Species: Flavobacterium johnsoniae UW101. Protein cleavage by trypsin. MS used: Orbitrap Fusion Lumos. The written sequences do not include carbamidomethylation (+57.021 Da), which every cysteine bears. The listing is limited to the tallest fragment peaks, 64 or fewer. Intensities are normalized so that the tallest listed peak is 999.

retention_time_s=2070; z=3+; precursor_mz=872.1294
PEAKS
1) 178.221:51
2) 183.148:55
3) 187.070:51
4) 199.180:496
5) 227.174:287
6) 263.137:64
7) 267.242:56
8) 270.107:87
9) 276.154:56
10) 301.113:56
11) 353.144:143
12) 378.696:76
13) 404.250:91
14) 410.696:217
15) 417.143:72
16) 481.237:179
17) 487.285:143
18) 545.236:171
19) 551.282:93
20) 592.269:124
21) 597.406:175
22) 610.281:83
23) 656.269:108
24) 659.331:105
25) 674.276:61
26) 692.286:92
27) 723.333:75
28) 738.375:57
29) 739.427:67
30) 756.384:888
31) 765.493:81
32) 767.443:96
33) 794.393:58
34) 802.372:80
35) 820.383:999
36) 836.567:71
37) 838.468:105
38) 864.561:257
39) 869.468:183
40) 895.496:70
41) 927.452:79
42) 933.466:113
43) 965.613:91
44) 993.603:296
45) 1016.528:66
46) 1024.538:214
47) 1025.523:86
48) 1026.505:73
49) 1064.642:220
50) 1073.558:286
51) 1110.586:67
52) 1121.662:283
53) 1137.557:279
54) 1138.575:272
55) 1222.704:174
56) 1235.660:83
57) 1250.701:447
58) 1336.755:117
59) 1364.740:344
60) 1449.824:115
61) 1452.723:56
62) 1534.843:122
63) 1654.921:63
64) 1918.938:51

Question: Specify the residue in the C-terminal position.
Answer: Lysine, K.

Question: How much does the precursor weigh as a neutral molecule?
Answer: M = (m/z − 1.00728) × 3 = 2613.366 Da.

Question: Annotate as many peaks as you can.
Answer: y2 at 276.154 | y3 at 404.250 | y4 at 551.282 | y6 at 723.333 | y7 at 820.383 | y7^2+ at 410.696 | y8 at 933.466 | y10 at 1137.557 | b2 at 227.174 | b5 at 597.406 | b7 at 765.493 | b8 at 864.561 | b9 at 993.603 | b10 at 1064.642 | b11 at 1121.662 | b12 at 1250.701 | b13 at 1364.740 | b15 at 1534.843 | y4-CH4SO at 487.285 | y6-CH4SO at 659.331 | y7-CH4SO at 756.384 | y7-H2O at 802.372 | y7-CH4SO^2+ at 378.696 | y8-CH4SO at 869.468 | y10-CH4SO at 1073.558 | a2 at 199.180 | a8 at 836.567 | a9 at 965.613 | a12 at 1222.704 | a13 at 1336.755 | internal GE at 187.070 | internal PGD at 270.107 | internal GEN at 301.113 | internal PGDM[Oxidation] at 417.143 | internal PGDM[Oxidation]K at 545.236 | internal PGDM[Oxidation]KE at 674.276

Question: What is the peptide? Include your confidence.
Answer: IILTRPAVEAGENLGFLPGDM[Oxidation]KEK
P(correct): 0.99
Alternatives: none close